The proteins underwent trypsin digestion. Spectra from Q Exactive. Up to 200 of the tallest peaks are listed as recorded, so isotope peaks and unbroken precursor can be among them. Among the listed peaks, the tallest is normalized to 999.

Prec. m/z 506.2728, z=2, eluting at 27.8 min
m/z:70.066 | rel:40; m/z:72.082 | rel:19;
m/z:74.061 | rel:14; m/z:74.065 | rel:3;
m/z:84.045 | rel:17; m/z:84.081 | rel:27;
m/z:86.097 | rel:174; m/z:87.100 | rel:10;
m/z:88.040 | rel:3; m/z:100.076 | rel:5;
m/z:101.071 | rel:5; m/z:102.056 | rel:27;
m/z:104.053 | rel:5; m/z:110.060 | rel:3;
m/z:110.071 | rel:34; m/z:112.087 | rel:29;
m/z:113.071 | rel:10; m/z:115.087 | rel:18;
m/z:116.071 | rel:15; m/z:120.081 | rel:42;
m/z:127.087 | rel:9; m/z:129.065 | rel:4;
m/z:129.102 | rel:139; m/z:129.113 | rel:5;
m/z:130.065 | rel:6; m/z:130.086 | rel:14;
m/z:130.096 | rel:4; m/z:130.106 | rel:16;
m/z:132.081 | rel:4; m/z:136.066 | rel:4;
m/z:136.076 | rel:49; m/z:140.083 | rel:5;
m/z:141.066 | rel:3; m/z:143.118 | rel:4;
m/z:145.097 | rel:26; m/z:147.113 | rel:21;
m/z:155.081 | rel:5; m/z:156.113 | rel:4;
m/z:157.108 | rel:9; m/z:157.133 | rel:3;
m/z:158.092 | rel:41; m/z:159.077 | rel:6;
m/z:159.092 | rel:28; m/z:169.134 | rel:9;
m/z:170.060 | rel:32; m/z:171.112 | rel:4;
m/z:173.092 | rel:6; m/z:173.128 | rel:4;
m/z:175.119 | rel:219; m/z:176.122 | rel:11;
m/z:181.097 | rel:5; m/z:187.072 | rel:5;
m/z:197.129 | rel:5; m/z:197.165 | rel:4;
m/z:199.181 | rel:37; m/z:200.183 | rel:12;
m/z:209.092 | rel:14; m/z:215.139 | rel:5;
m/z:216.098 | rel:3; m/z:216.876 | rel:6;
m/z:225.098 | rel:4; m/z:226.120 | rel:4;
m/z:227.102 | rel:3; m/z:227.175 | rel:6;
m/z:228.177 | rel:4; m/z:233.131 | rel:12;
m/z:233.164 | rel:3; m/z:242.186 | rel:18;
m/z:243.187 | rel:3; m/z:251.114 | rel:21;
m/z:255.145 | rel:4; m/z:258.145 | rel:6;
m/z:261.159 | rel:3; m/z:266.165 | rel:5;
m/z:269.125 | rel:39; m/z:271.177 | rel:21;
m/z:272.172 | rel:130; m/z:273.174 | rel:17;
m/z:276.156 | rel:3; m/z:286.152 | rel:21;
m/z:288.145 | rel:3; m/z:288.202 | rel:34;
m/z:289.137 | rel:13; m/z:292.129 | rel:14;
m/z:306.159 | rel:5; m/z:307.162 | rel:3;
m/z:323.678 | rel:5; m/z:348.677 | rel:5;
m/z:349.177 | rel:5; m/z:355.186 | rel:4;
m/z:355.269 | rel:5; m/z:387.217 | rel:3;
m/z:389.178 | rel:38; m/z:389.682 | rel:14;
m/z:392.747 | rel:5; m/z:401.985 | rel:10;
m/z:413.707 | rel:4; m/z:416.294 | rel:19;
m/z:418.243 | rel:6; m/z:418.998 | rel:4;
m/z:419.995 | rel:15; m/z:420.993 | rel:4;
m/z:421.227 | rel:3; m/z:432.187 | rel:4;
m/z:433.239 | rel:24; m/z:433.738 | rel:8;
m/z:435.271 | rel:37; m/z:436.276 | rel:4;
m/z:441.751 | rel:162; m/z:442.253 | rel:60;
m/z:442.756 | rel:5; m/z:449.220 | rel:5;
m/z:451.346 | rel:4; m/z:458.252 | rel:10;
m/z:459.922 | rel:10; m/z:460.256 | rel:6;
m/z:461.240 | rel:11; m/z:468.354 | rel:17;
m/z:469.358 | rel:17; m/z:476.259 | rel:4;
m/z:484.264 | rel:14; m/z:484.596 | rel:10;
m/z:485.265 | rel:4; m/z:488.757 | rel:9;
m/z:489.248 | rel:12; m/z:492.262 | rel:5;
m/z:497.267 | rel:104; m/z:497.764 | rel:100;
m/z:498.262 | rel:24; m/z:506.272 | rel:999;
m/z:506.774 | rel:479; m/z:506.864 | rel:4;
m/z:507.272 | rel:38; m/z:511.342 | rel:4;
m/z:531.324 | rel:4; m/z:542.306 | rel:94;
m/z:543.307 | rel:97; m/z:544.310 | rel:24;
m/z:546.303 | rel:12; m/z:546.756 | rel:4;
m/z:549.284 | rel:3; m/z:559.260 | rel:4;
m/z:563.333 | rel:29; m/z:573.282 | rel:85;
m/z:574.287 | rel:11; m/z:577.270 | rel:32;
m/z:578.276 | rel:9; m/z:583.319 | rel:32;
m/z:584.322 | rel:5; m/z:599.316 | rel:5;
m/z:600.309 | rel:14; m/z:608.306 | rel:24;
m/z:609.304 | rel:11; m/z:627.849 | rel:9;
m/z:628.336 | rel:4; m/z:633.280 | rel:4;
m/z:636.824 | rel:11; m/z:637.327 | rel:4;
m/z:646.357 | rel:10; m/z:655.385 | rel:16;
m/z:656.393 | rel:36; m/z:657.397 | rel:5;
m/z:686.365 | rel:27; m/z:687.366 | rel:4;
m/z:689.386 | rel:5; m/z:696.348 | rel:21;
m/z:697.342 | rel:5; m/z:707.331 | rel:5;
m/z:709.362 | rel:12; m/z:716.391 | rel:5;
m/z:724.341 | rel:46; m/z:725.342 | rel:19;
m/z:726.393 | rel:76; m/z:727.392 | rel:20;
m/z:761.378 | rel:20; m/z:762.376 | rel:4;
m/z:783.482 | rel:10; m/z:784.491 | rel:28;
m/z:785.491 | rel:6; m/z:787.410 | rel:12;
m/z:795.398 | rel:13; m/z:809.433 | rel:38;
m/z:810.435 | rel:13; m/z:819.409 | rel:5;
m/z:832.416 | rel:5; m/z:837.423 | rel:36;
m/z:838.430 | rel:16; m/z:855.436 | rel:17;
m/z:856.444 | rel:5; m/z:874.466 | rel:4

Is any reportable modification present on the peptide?
The answer is no.

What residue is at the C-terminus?
R, arginine.

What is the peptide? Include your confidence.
{"ERYQFLR": 0.99}

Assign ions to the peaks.
- y1 +R, 175.12
- y2 +L, 288.20
- y3 +F, 435.27
- y4 +Q, 563.33
- y5 +Y, 726.39
- y6^2 +R, 441.75
- b2 +ER, 286.15
- b3 +Y, 449.22
- b4 +Q, 577.27
- b4^2, 289.14
- b5 +F, 724.34
- b6 +L, 837.42
- y1-H2O, 157.11
- y1-NH3, 158.09
- y2-NH3, 271.18
- y3-NH3, 418.24
- y4-NH3, 546.30
- y5-NH3, 709.36
- y5-NH3^2, 355.19
- y6-NH3^2, 433.24
- b2-NH3, 269.13
- b3-NH3, 432.19
- b4-H2O, 559.26
- b6-H2O, 819.41
- a1, 102.06
- a5, 696.35
- a6, 809.43
- precursor-H2O^2, 497.27
- precursor^2, 506.27
- internal FL-CO, 233.16
- internal FL, 261.16
- internal YQ, 292.13
- imm E-H2O, 84.05
- imm L/I, 86.10
- imm Q, 101.07
- imm R-NH3, 112.09
- imm F, 120.08
- imm R, 129.11
- imm Y, 136.08
- imm L/I isotope, 87.10
- y1 isotope, 176.12
- y6-NH3^2 isotope, 433.74
- y3 isotope, 436.28
- y6^2 isotope, 442.25
- y6^2 2nd isotope, 442.76
- precursor-H2O^2 isotope, 497.76
- precursor-H2O^2 2nd isotope, 498.26
- precursor^2 isotope, 506.77
- precursor^2 2nd isotope, 507.27
- b4 isotope, 578.28
- b5 isotope, 725.34
- y5 isotope, 727.39
- a6 isotope, 810.44
- b6 isotope, 838.43
Looks chimeric with: RMVADLADDDLRK, charge 3, m/z 506.60; its peaks: y1 147.11, b3 387.22, b4 458.25, y4 531.32, b5 573.28, b6 686.37, y6 761.38, y7 832.42